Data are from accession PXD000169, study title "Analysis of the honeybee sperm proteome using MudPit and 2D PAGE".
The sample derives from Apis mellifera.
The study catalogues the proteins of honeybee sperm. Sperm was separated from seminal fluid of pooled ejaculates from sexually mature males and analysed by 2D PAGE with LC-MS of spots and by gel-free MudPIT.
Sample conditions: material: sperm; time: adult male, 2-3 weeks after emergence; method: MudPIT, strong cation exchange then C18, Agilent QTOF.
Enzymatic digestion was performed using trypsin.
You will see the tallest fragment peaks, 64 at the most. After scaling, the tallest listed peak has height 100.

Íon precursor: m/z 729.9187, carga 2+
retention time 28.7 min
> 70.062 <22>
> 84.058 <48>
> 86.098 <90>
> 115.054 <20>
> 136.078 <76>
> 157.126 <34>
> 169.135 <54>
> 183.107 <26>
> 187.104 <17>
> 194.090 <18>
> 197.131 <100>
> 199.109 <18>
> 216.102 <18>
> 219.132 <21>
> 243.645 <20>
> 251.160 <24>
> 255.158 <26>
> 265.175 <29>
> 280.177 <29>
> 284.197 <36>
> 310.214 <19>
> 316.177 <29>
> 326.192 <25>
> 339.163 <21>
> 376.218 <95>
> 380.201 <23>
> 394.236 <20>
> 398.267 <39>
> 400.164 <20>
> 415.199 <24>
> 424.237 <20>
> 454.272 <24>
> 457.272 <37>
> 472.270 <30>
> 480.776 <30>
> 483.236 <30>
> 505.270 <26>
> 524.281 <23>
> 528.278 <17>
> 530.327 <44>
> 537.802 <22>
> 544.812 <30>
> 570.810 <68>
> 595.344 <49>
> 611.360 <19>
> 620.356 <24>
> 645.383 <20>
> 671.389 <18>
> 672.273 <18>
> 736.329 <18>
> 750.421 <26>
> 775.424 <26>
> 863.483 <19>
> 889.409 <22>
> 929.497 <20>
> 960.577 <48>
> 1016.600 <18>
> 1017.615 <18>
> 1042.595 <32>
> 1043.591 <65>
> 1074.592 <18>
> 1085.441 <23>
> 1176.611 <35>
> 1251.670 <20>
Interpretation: LAVTNPLNLFATGK - fairly confident
Elemental formula: C67H111N17O19
Mass error: -0.9 ppm
Bond coverage: 6 of 13
Taxon: Apis mellifera
Neutral mass: 1457.823 Da
Specificity: one end was not made by the enzyme
Peak identities: 376.218 = y4; 750.421 = y7 +NLF; 863.483 = y8 +L; 480.776 = y9²⁺ +P; 1074.592 = y10 +N; 537.802 = y10²⁺; 284.197 = b3 +LAV; 187.104 = y2-NH3; 505.270 = y5-H2O; 472.270 = y9-NH3²⁺; 86.098 = immonium L/I